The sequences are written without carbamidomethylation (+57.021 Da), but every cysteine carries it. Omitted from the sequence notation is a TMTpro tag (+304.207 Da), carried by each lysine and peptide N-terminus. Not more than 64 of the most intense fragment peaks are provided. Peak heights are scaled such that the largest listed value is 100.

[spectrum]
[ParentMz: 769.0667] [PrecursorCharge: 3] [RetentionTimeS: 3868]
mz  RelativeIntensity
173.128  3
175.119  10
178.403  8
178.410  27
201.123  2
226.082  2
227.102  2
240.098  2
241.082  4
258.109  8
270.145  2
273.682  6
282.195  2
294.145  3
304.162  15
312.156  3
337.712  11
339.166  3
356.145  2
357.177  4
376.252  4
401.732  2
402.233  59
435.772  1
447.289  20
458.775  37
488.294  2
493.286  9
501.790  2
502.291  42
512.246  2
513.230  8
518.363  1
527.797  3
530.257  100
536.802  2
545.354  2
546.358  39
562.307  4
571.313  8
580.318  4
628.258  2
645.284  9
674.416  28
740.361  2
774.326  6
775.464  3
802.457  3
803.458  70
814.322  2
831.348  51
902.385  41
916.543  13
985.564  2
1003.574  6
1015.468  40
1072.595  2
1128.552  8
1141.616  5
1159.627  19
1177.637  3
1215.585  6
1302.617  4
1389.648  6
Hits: {"AAVQELSSSILAGEDPEER": "99%"}
Modified residues: only the fixed ones | Formula: C91[13C]7H162N24[15N]2O37 | Explained intensity: 68% | Bonds covered: 17 of 18 | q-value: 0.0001 | Order not shown by the fragments: P16-E17
Ions assigned: 530.257 y4 | 803.458 b5 | 831.348 y7 | 902.385 y8 | 1015.468 y9 | 546.358 b3 | 674.416 b4 | 447.289 b2 | 1159.627 b9-H2O | 304.162 y2 | 916.543 b6 | 175.119 y1 | 645.284 y5 | 258.109 internal QE | 1128.552 y10 | 513.230 y4-NH3 | 1003.574 b7 | 774.326 y6 | 1389.648 y13 | 1215.585 y11 | 376.252 b1 | 357.177 internal VQE | 1302.617 y12 | 1177.637 b9 | 173.128 internal LS-CO | 339.166 internal VQE-H2O | 775.464 a5 | 201.123 internal LS | 985.564 b7-H2O | 227.102 internal PE | 512.246 y4-H2O | 1072.595 b8-H2O | 356.145 internal PEE | 240.098 internal QE-H2O | 814.322 y7-NH3 | 628.258 y5-NH3 | 518.363 a3

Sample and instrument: The biological material was derived from Homo sapiens. Proteins were digested with trypsin. For these measurements the instrument was Orbitrap Fusion Lumos and fragmentation was done by HCD.